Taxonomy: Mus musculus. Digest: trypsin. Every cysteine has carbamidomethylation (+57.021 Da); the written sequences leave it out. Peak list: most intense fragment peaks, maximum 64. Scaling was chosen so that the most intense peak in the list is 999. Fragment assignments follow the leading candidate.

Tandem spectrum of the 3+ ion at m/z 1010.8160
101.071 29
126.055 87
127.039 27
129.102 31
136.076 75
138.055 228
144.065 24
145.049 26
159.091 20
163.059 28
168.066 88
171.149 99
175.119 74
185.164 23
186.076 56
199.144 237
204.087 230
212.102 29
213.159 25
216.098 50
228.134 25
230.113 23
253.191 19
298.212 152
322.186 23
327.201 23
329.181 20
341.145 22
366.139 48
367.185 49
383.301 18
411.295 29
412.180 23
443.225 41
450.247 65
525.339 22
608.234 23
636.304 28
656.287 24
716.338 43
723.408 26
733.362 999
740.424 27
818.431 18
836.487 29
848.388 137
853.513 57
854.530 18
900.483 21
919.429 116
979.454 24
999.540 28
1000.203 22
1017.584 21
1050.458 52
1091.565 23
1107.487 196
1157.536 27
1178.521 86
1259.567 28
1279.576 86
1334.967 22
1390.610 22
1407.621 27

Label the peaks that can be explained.
y1: 175.119
y2: 322.186
y3: 450.247
y5: 636.304
y6: 733.362
y6^2: 367.185
y7: 848.388
y8: 919.429
y9: 1050.458
y10: 1107.487
y11: 1178.521
y12: 1279.576
y13: 1407.621
b2: 199.144
b3: 298.212
b4: 411.295
b5: 525.339
b7: 740.424
b8: 853.513
y6-NH3: 716.338
y13-NH3: 1390.610
b7-NH3: 723.408
b8-NH3: 836.487
b9-NH3: 999.540
a2: 171.149
a4: 383.301
internal-VL-CO: 185.164
internal-QT-H2O: 212.102
internal-VL: 213.159
internal-NT: 216.098
internal-LN: 228.134
internal-QT: 230.113
internal-VLN: 327.201
internal-LNT: 329.181
internal-ADPG: 341.145
internal-PGEQ: 412.180
internal-LNTN: 443.225
immonium Q: 101.071
immonium Y: 136.076

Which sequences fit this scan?
VVVLNTNLYYSNNEQTAGMADPGEQFR [high]

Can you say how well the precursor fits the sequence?
Calculation gives m/z 1010.8136, hence an error of +2.4 ppm.

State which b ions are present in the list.
b2, b3, b4, b5, b7 and b8.